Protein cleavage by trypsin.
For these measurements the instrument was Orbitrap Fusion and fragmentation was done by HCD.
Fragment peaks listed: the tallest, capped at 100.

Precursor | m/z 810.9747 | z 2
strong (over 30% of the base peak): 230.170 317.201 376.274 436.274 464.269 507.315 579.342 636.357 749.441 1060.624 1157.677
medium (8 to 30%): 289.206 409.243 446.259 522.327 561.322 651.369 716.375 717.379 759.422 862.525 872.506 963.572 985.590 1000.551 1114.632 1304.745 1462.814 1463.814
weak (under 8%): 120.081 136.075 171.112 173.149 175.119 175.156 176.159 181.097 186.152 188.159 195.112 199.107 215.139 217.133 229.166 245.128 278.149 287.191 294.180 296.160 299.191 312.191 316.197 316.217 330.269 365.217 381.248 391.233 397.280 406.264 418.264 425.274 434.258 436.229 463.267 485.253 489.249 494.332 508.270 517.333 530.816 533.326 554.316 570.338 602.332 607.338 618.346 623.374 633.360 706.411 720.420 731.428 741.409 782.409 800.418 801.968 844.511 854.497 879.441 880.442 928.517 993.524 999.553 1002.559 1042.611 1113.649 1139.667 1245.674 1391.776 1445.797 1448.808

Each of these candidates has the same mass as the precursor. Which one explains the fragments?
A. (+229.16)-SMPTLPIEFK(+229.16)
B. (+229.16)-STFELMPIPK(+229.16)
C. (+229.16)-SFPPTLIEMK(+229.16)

C ((+229.16)-SFPPTLIEMK(+229.16)). Matched b and y fragment ions: 6 for A, 4 for B and 19 for C.

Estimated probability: 99%
Annotation:
m/z 120.081: F immonium
m/z 171.112: int. PT-CO
m/z 181.097: int. PT-H2O
m/z 195.112: int. PP
m/z 199.107: int. PT
m/z 215.139: int. TL
m/z 217.133: int. FP-CO
m/z 230.170: tag ion
m/z 245.128: int. FP
m/z 278.149: int. PPT-H2O
m/z 289.206: a_1
m/z 294.180: int. PTL-H2O
m/z 296.160: int. PPT
m/z 312.191: int. PTL
m/z 317.201: b_1
m/z 376.274: y_1
m/z 409.243: int. PPTL
m/z 425.274: int. PTLI
m/z 436.274: a_2
m/z 446.259: b_2-H2O
m/z 464.269: b_2
m/z 507.315: y_2
m/z 522.327: int. PPTLI
m/z 530.816: y_7++
m/z 533.326: a_3
m/z 554.316: int. PTLIE
m/z 561.322: b_3
m/z 570.338: y_8-H2O++
m/z 579.342: y_8++
m/z 618.346: y_3-H2O
m/z 636.357: y_3
m/z 651.369: int. PPTLIE
m/z 731.428: y_4-H2O
m/z 741.409: b_5-H2O
m/z 749.441: y_4
m/z 759.422: b_5
m/z 801.968: precursor-H2O++
m/z 844.511: y_5-H2O
m/z 854.497: b_6-H2O
m/z 862.525: y_5
m/z 872.506: b_6
m/z 963.572: y_6
m/z 985.590: b_7
m/z 1042.611: y_7-H2O
m/z 1060.624: y_7
m/z 1114.632: b_8
m/z 1139.667: y_8-H2O
m/z 1157.677: y_8
m/z 1245.674: b_9
m/z 1304.745: y_9
Looks chimeric with: (+229.16)-DGSLNYIEENDEVLVAGFGR (3+, m/z 809.40): y_1 175.119, y_4 436.229, b_3 489.249, b_4 602.332, b_5 716.375, b_6 879.441